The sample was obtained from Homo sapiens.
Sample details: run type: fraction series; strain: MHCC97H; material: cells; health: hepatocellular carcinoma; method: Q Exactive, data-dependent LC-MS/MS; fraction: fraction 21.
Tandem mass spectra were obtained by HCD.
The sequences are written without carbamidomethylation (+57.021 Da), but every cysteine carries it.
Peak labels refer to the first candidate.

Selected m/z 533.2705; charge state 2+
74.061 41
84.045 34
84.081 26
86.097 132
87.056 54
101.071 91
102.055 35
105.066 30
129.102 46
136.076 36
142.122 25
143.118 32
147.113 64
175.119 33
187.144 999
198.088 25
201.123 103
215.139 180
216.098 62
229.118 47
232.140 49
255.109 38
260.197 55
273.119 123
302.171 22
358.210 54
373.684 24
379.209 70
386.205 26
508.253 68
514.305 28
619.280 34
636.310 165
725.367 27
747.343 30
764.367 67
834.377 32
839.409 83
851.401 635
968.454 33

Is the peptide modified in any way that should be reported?
No modification to report.

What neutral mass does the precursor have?
Taking the proton mass 1.00728 off the m/z and then multiplying by 2 gives 1064.526 Da.

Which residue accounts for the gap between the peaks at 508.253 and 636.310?
A residue mass of 128.059, that of glutamine (Q), matches the observed gap of 128.057.

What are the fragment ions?
74.061 a1 | 84.045 E-18 immonium | 86.097 L/I immonium | 101.071 Q immonium | 102.055 E immonium | 175.119 y1 | 187.144 a2 | 198.088 int(SQ-18) | 201.123 int(IS) | 215.139 b2 | 216.098 int(SQ) | 232.140 y2 | 302.171 b3 | 373.684 y6-18^2 | 379.209 y3 | 508.253 y4 | 619.280 y5-17 | 636.310 y5 | 747.343 y6-17 | 764.367 y6 | 834.377 y7-17 | 851.401 y7

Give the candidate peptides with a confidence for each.
#1 TISQQEFGR (0.99)

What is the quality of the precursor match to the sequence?
Using the theoretical m/z of 533.2698, one obtains an error of +1.3 ppm.

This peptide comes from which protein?
26S proteasome non-ATPase regulatory subunit 4 (PSMD4, P55036), residues 264 to 272.

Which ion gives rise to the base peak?
At m/z 187.144: a2, corresponding to the first 2 residues (TI), charge 1+, minus CO.

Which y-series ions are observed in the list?
y1, y2, y3, y4, y5, y6 and y7.